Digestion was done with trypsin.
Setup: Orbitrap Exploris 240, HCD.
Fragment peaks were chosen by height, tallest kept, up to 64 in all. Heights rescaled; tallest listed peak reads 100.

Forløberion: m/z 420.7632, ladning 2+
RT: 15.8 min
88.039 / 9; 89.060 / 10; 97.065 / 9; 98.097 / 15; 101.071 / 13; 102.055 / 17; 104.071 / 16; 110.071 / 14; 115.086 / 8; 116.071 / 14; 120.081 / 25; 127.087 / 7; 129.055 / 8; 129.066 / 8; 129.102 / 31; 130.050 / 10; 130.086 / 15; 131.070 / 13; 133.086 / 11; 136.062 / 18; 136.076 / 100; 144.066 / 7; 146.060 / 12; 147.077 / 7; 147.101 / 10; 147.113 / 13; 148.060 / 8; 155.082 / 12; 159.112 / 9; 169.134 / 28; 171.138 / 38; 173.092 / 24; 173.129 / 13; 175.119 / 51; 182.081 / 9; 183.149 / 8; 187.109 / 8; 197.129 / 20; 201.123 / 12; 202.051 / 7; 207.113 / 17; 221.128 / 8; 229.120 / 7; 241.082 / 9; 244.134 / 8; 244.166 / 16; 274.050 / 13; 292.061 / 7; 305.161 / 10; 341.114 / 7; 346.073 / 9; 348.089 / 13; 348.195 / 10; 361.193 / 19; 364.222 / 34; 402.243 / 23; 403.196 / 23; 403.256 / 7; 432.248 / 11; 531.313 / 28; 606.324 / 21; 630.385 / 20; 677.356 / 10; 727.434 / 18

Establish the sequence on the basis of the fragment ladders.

Taking the precursor at m/z 420.7632 with its charge of 2+, we get a neutral mass of 839.512 Da.

Start at 19.018 (water plus a proton) and follow the y series from the C-terminus:
y1 147.113: +128.095 = K
y2 244.166: +97.053 = P
y4 432.248: +188.082 = a gap that may be S + T (this step gives no order)
y5 531.313: +99.065 = V
y6 630.385: +99.072 = V
y7 727.434: +97.049 = P
Taking the last y ion from MH+ leaves 113.09 = L/I

Combined: LPVV<188.082>PK. These steps give only the mass of each gap. Leu and Ile weigh the same, so both are written L.

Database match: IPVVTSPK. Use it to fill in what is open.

TS accounts for the 188.082 gap (calc. 188.080).
The whole peptide comes to 839.512 Da, against 839.512 measured.

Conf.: 99%
Labelled peaks: y1-H2O at 129.10; y1-NH3 at 130.09; y1 at 147.11; a2 at 183.15; y2 at 244.17; y7^2 at 364.22; y4 at 432.25; y5 at 531.31; y6 at 630.39; y7 at 727.43